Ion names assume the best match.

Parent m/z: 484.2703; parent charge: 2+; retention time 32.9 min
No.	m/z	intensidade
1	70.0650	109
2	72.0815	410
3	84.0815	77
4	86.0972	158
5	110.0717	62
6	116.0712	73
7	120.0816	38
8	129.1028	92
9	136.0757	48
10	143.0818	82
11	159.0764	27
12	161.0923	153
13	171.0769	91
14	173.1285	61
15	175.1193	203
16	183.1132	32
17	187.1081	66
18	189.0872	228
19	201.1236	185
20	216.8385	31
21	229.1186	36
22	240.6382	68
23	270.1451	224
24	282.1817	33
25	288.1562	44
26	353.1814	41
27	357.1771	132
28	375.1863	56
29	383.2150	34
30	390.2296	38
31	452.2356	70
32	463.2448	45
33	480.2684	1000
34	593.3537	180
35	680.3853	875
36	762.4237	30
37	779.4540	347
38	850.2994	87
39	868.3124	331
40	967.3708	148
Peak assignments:
70.0650	immonium P
72.0815	immonium V
86.0972	immonium L/I
110.0717	immonium H
161.0923	a2
171.0769	b2-H2O
173.1285	int. TV-CO
175.1193	y1
183.1132	int. TV-H2O
187.1081	int. VS
189.0872	b2
201.1236	int. TV
240.6382	y4²⁺
270.1451	b3-H2O
282.1817	int. LPA
288.1562	b3
357.1771	b4-H2O
375.1863	b4
383.2150	y3
390.2296	y7²⁺
463.2448	y4-NH3
480.2684	y4
593.3537	y5
680.3853	y6
762.4237	y7-NH3
779.4540	y7
Putative peptide: STVSLPAHR, 99%
Modifications: none
Molecular formula: C41H70N14O13
Explained intensity: 80%
Bond coverage: 6 of 8
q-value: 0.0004
Protein's organism: Homo sapiens
Observed mass: 966.526 Da
Order taken from the database: S1-T2, A7-H8

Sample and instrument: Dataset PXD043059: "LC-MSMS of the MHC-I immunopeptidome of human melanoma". Sample source (organism): Homo sapiens. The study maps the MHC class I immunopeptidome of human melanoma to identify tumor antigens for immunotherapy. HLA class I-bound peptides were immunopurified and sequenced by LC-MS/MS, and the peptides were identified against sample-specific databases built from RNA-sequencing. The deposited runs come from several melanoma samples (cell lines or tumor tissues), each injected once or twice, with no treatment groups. Sample conditions: extract: MHC class I immunoprecipitated peptides. Which protease was used? None; the peptides were measured undigested. Instrument of acquisition: orbitrap.